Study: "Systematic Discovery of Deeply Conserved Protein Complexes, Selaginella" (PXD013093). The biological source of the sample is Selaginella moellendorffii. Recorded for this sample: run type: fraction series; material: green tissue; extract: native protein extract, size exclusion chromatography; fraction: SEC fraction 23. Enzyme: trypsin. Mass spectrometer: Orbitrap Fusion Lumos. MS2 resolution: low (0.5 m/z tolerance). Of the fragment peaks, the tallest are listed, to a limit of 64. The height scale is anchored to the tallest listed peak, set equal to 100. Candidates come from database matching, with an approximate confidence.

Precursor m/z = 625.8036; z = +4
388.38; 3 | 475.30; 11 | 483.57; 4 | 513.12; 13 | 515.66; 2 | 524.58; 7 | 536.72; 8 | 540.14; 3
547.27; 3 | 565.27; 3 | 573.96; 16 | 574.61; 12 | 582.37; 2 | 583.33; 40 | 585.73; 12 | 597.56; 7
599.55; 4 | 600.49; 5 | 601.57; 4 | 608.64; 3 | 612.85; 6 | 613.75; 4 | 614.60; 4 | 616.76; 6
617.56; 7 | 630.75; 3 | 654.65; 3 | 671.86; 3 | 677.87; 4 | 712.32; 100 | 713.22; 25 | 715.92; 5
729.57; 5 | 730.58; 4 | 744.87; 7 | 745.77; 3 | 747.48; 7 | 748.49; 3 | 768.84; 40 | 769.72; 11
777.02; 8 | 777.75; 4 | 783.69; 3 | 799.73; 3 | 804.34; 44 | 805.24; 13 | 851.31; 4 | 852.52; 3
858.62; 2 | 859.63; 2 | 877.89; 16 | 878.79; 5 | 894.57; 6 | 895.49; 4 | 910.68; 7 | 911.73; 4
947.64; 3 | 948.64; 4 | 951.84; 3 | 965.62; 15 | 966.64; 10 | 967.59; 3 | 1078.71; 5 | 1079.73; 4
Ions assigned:
* 910.68 = y8
* 573.96 = y10^2
* 712.32 = y12^2
* 475.30 = y12^3
* 768.84 = y13^2
* 804.34 = y14^2
* 877.89 = y15^2
* 585.73 = y15^3
* 600.49 = b6
* 747.48 = b7
* 894.57 = b8
* 965.62 = b9
* 1078.71 = b10
* 583.33 = b6-17
* 748.49 = b7 iso1
* 895.49 = b8 iso1
* 911.73 = y8 iso1
* 966.64 = b9 iso1
Candidate: DGPSNEFFAIYLVHPDGSELHR [very likely]
Elemental formula: C113H162N30O35; Calculated mass: 2499.1819 Da; Intensity explained: 58%; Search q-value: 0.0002; From protein: Dipeptidylpeptidase IV N-terminal domain-containing protein (SELMODRAFT_121622, D8SPD4); Residues: 534-555; Species: Selaginella moellendorffii; Neutral mass: 2499.185 Da; Order taken from the database: D1-E6, Y11-L12, V13-H14, P15-R22